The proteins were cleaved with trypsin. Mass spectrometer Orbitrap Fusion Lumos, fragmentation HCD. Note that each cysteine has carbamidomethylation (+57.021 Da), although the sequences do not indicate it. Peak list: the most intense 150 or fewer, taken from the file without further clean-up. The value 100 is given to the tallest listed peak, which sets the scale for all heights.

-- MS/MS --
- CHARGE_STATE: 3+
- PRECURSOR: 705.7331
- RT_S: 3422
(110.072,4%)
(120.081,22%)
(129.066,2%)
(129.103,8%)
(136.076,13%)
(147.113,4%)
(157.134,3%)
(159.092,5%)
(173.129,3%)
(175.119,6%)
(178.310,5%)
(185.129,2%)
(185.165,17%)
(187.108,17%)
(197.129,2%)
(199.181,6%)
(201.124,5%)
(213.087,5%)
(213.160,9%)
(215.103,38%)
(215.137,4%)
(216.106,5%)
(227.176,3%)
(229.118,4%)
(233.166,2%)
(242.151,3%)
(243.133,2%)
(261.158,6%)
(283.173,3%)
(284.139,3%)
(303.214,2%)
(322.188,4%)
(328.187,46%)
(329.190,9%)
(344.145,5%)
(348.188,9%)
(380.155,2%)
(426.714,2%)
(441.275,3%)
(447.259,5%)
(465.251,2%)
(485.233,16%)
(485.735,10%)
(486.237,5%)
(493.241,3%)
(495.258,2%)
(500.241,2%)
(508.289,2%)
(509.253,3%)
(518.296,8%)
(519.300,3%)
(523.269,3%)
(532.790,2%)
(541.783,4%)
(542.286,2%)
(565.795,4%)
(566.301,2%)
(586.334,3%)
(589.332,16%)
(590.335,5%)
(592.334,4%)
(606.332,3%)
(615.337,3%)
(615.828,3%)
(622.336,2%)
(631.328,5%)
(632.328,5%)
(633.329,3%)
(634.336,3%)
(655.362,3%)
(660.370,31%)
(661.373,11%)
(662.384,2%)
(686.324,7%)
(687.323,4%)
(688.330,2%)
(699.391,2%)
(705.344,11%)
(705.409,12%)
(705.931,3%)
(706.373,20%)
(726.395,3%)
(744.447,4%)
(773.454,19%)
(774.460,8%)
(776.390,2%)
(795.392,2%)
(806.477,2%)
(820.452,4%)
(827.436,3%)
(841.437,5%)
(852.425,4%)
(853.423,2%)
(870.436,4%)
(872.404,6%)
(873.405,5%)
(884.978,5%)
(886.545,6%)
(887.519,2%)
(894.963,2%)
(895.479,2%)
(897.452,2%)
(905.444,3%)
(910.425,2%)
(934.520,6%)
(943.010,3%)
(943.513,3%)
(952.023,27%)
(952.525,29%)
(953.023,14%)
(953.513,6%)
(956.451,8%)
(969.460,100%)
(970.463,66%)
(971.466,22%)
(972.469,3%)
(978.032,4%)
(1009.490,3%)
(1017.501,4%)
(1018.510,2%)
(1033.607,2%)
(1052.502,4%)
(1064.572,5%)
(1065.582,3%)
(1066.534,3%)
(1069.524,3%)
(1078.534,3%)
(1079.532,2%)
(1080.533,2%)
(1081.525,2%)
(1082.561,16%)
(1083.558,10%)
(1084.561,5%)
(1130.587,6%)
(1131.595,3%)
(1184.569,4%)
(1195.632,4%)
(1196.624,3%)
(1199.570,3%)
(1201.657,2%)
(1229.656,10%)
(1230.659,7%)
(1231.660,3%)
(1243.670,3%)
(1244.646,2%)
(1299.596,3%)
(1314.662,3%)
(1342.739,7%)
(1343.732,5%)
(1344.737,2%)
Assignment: VLPDRIETGTFLIAAAVSGGK (very high)
Mass error: +1.8 ppm | Explained intensity: 32% | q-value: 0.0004 | Order not shown by the fragments: V1-L2, P3-T10
Peak annotations: 120.081 [imm F], 129.103 [y1-H2O], 147.113 [y1], 185.165 [a2], 187.108 [y2-NH3], 213.160 [b2], 242.151 [int AAV], 261.158 [y3], 348.188 [y4], 447.259 [y5], 518.296 [y6], 519.300 [y6 isotope], 532.790 [b10-H2O^2+], 589.332 [y7], 590.335 [y7 isotope], 606.332 [b11-H2O^2+], 615.337 [b11^2+], 660.370 [y8], 661.373 [y8 isotope], 773.454 [y9], 774.460 [y9 isotope], 886.545 [y10], 943.010 [y19-H2O^2+], 943.513 [y19-H2O^2+ isotope], 952.023 [y19^2+], 952.525 [y19^2+ isotope], 953.023 [y19^2+ 2nd isotope], 1033.607 [y11], 1064.572 [b10-H2O], 1065.582 [b10-H2O isotope], 1201.657 [a11], 1229.656 [b11], 1230.659 [b11 isotope], 1231.660 [b11 2nd isotope], 1342.739 [b12], 1343.732 [b12 isotope], 1344.737 [b12 2nd isotope]
Looks chimeric with: DVLLPWYNAYR, 2+, precursor 705.37. Ions: 175.119 [y1], 215.103 [b2], 328.187 [b3], 441.275 [b4], 686.324 [y5], 872.404 [y6], 969.460 [y7], 1195.632 [y9]